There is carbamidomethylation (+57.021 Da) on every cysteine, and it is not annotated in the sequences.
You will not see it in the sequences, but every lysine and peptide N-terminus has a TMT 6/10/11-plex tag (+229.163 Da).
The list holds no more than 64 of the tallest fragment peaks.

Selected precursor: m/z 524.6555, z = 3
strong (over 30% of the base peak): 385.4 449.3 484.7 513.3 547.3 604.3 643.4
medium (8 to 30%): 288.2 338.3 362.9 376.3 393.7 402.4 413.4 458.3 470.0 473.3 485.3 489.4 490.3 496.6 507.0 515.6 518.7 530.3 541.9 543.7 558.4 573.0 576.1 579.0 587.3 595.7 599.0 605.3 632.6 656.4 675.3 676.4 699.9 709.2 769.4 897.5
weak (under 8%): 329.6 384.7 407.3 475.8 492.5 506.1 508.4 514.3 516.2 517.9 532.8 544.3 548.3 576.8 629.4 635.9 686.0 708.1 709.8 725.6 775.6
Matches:
#1 AIELIQAGGNK: high
Mods: only the fixed ones
Elemental formula: C64[13C]8H124N16[15N]2O20
Monoisotopic mass: 1570.9448 Da
Error: -0.1 ppm
Explained intensity: 59%
Cleavages seen: 7 of 10
Species: Homo sapiens
Ion assignments:
b8++: 513.3
b7++: 484.7
y4: 604.3
b5++: 385.4
b6++: 449.3
y3: 547.3
b9++: 541.9
y6++: 402.4
b5: 769.4
y5: 675.3
y5++: 338.3
y2: 490.3
y1: 376.3
precursor-H2O+++: 518.7
b4: 656.4
y4-NH3: 587.3
b10++: 599.0
b6: 897.5
y5 isotope: 676.4
y3-NH3: 530.3
y4 isotope: 605.3
b9-H2O++: 532.8
b7-H2O++: 475.8
y3 isotope: 548.3

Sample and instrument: Organism of origin: Homo sapiens. Sample details: strain: SH-SY5Y; material: cell lysate; extract: streptavidin enrichment of probe-labelled proteins. The proteins had been digested by trypsin. The instrument was Orbitrap Fusion Lumos, and the fragmentation method was CID. The fragment scans are low resolution (about ±0.5 m/z).